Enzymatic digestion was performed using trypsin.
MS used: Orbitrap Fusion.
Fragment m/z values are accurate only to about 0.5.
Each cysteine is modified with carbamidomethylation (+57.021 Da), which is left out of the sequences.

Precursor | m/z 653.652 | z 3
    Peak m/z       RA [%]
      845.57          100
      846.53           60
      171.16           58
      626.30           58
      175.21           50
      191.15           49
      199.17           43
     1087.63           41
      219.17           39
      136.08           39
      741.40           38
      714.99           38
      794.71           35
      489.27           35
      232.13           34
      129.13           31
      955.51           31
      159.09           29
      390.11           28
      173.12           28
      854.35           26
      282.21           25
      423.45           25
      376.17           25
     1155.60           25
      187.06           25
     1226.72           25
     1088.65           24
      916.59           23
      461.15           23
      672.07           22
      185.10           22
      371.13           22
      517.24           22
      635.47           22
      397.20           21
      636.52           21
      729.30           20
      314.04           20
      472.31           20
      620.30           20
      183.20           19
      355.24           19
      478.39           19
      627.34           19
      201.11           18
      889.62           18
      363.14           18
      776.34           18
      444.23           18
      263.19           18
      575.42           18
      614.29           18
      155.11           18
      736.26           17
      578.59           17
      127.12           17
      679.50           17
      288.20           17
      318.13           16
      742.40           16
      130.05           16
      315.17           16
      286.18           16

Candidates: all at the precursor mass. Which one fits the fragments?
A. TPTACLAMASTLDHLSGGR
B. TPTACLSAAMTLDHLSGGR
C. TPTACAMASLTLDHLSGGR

It's C: TPTACAMASLTLDHLSGGR. Matches (b and y ions) = 16 for A, 15 for B and 20 for C.

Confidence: 0.99
Marked peaks: a2 (171.16), y1 (175.21), b2 (199.17), y2 (232.13), b3-H2O (282.21), b4 (371.13), y4 (376.17), y9++ (478.39), y5 (489.27), y11++ (578.59), y12++ or y18-H2O+++ (614.29), y18+++ (620.30), y6 (626.30), y6 M+1 (627.34), y13++ (679.50), y14++ (714.99), y7 (741.40), y7 M+1 (742.40), a8 (776.34), y15++ (794.71), y8 (854.35), y9 (955.51), y11 (1155.60), y12 (1226.72)